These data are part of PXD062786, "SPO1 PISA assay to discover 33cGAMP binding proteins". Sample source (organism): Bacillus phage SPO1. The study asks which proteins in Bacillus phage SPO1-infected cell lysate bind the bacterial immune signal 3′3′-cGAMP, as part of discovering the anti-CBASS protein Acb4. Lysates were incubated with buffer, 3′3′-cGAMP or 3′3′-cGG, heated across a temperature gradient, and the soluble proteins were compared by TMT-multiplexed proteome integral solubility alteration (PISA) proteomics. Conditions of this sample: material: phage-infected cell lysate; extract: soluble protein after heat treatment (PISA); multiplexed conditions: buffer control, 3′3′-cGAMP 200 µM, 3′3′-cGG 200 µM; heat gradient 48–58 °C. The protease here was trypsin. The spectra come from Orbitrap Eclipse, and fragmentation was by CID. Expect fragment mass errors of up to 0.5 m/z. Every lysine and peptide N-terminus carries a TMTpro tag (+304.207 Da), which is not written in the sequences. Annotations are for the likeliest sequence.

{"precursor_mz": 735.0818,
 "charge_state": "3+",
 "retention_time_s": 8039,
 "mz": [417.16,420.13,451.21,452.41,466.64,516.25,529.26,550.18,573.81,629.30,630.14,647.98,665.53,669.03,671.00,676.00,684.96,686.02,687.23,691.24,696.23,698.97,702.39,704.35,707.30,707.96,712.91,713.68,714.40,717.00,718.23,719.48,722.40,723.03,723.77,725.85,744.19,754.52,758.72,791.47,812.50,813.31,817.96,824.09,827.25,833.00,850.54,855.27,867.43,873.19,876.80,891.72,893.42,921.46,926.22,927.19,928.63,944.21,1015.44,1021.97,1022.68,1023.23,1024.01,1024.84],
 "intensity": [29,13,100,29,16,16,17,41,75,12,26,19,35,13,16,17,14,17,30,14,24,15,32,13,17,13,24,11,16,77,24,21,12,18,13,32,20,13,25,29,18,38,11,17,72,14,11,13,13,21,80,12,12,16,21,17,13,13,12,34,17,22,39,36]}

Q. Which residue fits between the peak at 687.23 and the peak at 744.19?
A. The gap amounts to 56.96; the matching residue is glycine (G) at residue mass 57.02.

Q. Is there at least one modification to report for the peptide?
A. None.

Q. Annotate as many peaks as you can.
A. 451.21 -> y1, 550.18 -> y2, 687.23 -> y3, 744.19 -> y4, 873.19 -> y5, 944.21 -> y6, 529.26 -> y7^2, 686.02 -> y10^2, 754.52 -> y11^2, 420.13 -> b1, 696.23 -> b3, 417.16 -> b4^2, 466.64 -> b5^2, 516.25 -> b6^2, 573.81 -> b7^2, 630.14 -> b8^2, 665.53 -> b9^2, 758.72 -> b11^2, 827.25 -> b12^2, 876.80 -> b13^2

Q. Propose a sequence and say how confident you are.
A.
  DYIHVVDLAEGHVK	99%

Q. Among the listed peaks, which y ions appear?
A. y1, y2, y3, y4, y5, y6, y7, y10 and y11.